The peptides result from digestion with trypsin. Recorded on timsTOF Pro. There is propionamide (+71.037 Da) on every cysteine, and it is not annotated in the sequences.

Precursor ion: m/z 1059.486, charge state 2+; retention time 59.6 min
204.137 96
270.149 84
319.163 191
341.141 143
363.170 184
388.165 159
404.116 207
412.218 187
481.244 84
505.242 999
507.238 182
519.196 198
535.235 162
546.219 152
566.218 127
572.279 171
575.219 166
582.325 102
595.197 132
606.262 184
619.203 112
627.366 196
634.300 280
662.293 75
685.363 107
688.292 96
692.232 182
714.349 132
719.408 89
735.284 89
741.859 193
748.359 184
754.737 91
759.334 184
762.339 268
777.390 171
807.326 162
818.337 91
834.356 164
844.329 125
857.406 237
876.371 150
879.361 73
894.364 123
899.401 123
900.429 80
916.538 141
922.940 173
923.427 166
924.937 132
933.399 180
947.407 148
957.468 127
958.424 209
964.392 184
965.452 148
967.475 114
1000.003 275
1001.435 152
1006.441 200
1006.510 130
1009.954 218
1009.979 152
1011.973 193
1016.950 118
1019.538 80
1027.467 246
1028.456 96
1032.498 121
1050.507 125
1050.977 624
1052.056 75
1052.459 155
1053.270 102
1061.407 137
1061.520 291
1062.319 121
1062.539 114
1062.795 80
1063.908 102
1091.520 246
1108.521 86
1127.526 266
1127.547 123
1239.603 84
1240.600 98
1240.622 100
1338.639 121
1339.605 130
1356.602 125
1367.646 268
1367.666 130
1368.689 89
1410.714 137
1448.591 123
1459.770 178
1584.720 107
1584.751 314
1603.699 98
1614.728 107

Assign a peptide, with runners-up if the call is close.
VCNFTDGALVQHQEWDGK (confidence 99%)

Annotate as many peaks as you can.
204.137: y2
319.163: y3
505.242: y4
762.339: y6
899.401: y7
1027.467: y8
1239.603: y10
1367.666: y12
741.859: y13²⁺
922.940: y16²⁺
1009.954: y17²⁺
388.165: b3
535.235: b4
879.361: b8
1091.520: b10
900.429: b15²⁺
1108.521: y9-H2O
857.406: y15-NH3²⁺
1001.435: y17-NH3²⁺
1338.639: b12-H2O
1339.605: b12-NH3
507.238: a4
1050.977: parent-NH3²⁺
1240.600: y10 isotope

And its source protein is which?
Fatty acid-binding protein 5 (FABP5, Q01469), residues 86 to 103 (other genes whose proteins hold it: 1).

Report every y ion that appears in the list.
y2, y3, y4, y6, y7, y8, y10, y12, y13, y16 and y17.